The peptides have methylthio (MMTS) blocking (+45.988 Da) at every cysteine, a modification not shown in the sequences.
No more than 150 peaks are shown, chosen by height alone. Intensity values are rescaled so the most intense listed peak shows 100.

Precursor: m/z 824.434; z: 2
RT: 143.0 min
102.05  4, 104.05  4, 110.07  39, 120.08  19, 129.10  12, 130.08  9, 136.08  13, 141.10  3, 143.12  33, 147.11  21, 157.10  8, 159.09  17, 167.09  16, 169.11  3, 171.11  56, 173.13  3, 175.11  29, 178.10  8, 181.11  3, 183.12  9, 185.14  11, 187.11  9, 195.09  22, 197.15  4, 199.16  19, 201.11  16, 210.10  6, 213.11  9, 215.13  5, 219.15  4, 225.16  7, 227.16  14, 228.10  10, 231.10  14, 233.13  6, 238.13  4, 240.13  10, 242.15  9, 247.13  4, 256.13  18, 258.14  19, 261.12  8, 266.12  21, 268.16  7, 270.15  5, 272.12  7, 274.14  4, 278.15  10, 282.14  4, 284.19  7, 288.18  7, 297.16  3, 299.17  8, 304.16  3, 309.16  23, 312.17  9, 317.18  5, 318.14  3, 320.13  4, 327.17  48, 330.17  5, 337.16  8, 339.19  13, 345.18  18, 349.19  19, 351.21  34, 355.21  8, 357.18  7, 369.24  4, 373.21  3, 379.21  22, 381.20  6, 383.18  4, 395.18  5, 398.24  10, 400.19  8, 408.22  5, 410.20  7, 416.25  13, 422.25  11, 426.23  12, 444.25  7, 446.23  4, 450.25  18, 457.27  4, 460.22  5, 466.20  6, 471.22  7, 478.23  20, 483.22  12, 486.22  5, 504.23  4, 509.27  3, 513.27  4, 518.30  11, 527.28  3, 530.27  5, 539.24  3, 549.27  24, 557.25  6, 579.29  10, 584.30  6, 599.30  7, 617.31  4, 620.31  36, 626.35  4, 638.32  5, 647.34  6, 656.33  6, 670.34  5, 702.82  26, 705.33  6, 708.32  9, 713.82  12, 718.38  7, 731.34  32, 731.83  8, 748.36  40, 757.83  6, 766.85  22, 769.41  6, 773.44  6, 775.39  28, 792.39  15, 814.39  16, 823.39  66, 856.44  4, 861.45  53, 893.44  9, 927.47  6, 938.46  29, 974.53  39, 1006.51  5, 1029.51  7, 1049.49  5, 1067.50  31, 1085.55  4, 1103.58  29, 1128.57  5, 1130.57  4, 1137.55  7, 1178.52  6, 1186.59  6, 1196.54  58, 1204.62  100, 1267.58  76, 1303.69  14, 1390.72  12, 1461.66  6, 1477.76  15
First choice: VASSVTELIQAAEAMK (0.99)
Chemical formula: C70H122N18O25S | Theoretical neutral mass: 1646.8549 Da | Explained intensity: 36% | Bonds covered: 13 of 15 | Protein's organism: Gallus gallus | Observed mass: 1646.853 Da
Annotated peaks: Imm-E (102.05), Imm-M (104.05), a2 (143.12), b2 (171.11), b3-H2O (240.13), internal SSV-H2O (256.13), y2-NH3 (261.12), internal AAE (272.12), internal SSV (274.14), y2 (278.15), a4 (317.18), b4-H2O (327.17), internal VTE (330.17), b4 (345.18), y3 (349.19), a5 (416.25), b5-H2O (426.23), b5 (444.25), internal TELI (457.27), y4-H2O (460.22), y4 (478.23), b6-H2O (527.28), y5 (549.27), y6 (620.31), y7-NH3 (731.34), y7 (748.36), b8-H2O (769.41), y8 (861.45), y9 (974.53), y10 (1103.58), y11 (1204.62), y12 (1303.69), y13 (1390.72), y14 (1477.76)
Probably mixed in: IAGHAEEYGAETLER, charge 2, m/z 823.39; its peaks: b3 (242.15), y2 (304.16), b4 (379.21), b5 (450.25), y4 (518.30), b6 (579.29), y5 (647.34), y7 (775.39), y8 (938.46), y9 (1067.50), y10 (1196.54), y11 (1267.58), y13 (1461.66)

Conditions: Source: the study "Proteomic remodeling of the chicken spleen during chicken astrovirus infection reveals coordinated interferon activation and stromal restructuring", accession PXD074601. The sample was prepared from Gallus gallus. Experimental condition: strain: specific-pathogen-free White Leghorn; material: spleen; time: 4 days post-infection. Peptides were generated by digestion with trypsin. Recorded on Q Exactive.